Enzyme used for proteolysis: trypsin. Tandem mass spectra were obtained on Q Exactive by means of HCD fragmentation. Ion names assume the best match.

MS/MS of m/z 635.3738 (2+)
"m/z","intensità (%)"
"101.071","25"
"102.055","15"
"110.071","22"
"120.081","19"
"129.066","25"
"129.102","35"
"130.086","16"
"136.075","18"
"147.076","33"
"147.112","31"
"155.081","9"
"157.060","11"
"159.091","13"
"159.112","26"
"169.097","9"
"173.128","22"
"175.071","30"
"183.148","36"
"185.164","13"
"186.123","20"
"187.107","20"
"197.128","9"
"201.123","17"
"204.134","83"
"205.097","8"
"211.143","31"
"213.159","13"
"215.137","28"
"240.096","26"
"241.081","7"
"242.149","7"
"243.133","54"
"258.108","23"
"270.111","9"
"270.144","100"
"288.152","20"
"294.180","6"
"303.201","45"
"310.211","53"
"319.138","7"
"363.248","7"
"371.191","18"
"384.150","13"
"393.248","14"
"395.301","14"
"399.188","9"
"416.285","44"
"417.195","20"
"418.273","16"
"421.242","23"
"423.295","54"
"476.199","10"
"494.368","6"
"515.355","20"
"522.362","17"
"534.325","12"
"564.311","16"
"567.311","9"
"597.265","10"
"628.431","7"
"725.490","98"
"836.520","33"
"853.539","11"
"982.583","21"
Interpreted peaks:
ion	m/z
y(1) +K	147.112
y(2) +G	204.134
y(3) +V	303.201
y(4) +L	416.285
y(5) +V	515.355
y(6) +I	628.431
y(7) +P	725.490
y(7) 2+	363.248
y(8) +Q	853.539
y(9) +E	982.583
b(2) +SS	175.071
b(3) +L	288.152
b(4) +E	417.195
y(1)-H2O	129.102
y(1)-NH3	130.086
y(2)-H2O	186.123
y(2)-NH3	187.107
y(8)-NH3	836.520
b(2)-H2O	157.060
b(3)-H2O	270.144
b(4)-H2O	399.188
a(2)	147.076
int(SL-CO)	173.128
int(PI-CO)	183.148
int(IV-CO)	185.164
int(SL)	201.123
int(PI)	211.143
int(IV)	213.159
int(LE-CO)	215.137
int(EQ-H2O)	240.096
int(LE)	243.133
int(EQ)	258.108
int(PIV)	310.211
int(LEQ)	371.191
int(PIVL)	423.295
int(PIVLV)	522.362
Q immonium	101.071
E immonium	102.055
Peptide candidates:
1. SSLEQPIVLVGK | 99%
Chemical formula: C57H100N14O18
Explained intensity: 78%
Cleavages seen: 10 of 11
Observed mass: 1268.733 Da
Order taken from the database: none